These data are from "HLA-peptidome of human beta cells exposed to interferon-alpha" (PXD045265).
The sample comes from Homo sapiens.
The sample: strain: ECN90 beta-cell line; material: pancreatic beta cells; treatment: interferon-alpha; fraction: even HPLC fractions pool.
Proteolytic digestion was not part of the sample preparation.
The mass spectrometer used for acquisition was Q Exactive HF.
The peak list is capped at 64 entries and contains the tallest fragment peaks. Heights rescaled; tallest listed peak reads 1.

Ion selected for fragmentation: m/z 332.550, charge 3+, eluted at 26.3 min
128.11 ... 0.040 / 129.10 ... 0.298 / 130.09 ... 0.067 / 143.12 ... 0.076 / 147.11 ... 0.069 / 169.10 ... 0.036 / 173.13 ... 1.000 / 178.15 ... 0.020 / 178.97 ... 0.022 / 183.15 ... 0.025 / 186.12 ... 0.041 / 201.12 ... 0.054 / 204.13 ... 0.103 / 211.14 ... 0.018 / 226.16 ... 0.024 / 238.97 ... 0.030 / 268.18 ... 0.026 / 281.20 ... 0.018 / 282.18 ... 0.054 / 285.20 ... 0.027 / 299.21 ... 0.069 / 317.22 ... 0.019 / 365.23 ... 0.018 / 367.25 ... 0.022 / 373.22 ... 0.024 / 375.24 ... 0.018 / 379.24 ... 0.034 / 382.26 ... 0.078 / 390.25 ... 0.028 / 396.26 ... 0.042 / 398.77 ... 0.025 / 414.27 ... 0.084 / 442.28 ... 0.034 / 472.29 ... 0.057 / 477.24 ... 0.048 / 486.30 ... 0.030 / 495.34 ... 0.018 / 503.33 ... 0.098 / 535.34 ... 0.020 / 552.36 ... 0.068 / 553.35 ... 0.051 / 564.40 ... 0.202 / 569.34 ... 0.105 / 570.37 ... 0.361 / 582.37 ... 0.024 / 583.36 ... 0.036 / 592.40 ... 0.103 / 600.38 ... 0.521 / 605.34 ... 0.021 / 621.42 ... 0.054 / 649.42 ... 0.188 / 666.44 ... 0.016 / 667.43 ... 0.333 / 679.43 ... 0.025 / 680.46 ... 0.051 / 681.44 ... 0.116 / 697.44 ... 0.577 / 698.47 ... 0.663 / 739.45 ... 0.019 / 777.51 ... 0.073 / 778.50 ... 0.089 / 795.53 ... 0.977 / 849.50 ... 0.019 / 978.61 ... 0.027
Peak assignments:
129.10: y1-H2O
130.09: y1-NH3
147.11: y1
173.13: a2
183.15: int LP-CO
201.12: b2
204.13: y2
211.14: int LP
226.16: int PK
285.20: int KR
317.22: y3
367.25: int RPL
382.26: int PKR
414.27: y4
495.34: int LPKR
553.35: y5-NH3
570.37: y5
582.37: b5
592.40: int PKRPL
649.42: int PKRPLG
679.43: b6
681.44: y6-NH3
698.47: y6
778.50: y7-NH3
795.53: y7
Ranking:
1. SLPKRPLGK (99%)
Calculated monoisotopic mass: 994.6287 Da | Backbone bonds with an ion: 7 of 8 | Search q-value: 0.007 | Protein: Zinc finger CCHC domain-containing protein 14 (ZCCHC14, Q8WYQ9) | Residues: 83-91 | Organism: Homo sapiens | Precursor neutral mass: 994.628 Da | Stretches of unproven order: S1-L2
Likely also present: KGLPPIRSK [z=3] - b2 186.12, b3 299.21, y3 390.25, b4 396.26, y4 503.33, y5 600.38, y6 697.44